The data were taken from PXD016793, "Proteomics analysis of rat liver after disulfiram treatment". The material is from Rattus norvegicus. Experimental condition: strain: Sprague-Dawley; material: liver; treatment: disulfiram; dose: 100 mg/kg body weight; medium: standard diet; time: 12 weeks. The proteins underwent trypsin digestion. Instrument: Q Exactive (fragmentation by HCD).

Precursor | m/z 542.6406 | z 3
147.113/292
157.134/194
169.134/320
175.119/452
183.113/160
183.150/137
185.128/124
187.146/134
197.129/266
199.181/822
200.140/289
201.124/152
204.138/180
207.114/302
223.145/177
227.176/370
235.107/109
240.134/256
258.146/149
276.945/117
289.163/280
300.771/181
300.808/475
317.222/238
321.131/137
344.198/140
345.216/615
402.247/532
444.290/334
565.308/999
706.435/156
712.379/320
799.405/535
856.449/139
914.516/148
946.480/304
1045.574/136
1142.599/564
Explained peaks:
175.119,y1
289.163,y2
402.247,y3
565.308,y4
712.379,y5
799.405,y6
946.480,y7
1142.599,y9
227.176,b2
199.181,a2
169.134,internal PV-CO
197.129,internal PV
207.114,internal FS-CO
235.107,internal FS
240.134,internal EK-H2O
258.146,internal EK
344.198,internal PVF
Candidate: LLEKPVFSFYLNR
ID confidence: 99%
Modified residues: none
Precursor error: +1.4 ppm
Matched intensity: 60%
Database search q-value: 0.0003
Precursor neutral mass: 1624.900 Da
Order not fixed by the main ion series: E3-K4, P5-V6